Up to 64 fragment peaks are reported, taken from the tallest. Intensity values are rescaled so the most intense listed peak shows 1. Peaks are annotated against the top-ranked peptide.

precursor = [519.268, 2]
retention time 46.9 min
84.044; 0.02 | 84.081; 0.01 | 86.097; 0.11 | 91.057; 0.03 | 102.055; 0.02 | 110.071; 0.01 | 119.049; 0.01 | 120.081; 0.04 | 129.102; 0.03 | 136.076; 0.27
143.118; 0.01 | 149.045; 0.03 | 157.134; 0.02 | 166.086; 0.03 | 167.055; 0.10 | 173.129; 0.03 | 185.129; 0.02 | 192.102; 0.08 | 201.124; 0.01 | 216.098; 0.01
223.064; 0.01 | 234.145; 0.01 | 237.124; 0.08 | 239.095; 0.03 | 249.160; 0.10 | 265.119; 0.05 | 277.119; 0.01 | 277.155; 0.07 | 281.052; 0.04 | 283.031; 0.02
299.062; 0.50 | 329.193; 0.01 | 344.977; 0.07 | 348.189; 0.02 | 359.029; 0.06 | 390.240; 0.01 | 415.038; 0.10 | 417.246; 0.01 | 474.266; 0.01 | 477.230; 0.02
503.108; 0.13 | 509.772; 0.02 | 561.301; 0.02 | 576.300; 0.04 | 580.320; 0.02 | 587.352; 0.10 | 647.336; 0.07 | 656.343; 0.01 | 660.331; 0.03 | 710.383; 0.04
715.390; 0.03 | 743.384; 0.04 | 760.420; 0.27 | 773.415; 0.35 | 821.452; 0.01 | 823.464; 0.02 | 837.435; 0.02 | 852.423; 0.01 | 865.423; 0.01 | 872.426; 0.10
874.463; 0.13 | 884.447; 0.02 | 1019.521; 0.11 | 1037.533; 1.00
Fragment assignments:
mz,ion
417.246,y3 +REI
587.352,y5 +GL
773.415,y7 +GE
874.463,y8 +T
265.119,b2 +YT
237.124,a2
1037.533,parent
84.044,immonium E-H2O
86.097,immonium L/I
102.055,immonium E
136.076,immonium Y
Suggested sequence: YTGEGLREI, probability 98%
Modifications: none
Monoisotopic mass: 1036.5189 Da
Bonds covered: 4 of 8
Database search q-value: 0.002
Observed mass: 1036.521 Da
Stretches of unproven order: G3-E4, G5-L6, R7-I9

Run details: Organism(s): Homo sapiens. Sample conditions: run type: fraction series; strain: SK-N-MC expressing HLA-A*02:01; material: cells; health: Ewing sarcoma; treatment: untreated; extract: HLA class I peptides (bb7.2 immunoprecipitation); fraction: 7. Protease: none. The spectra were recorded on Orbitrap Fusion.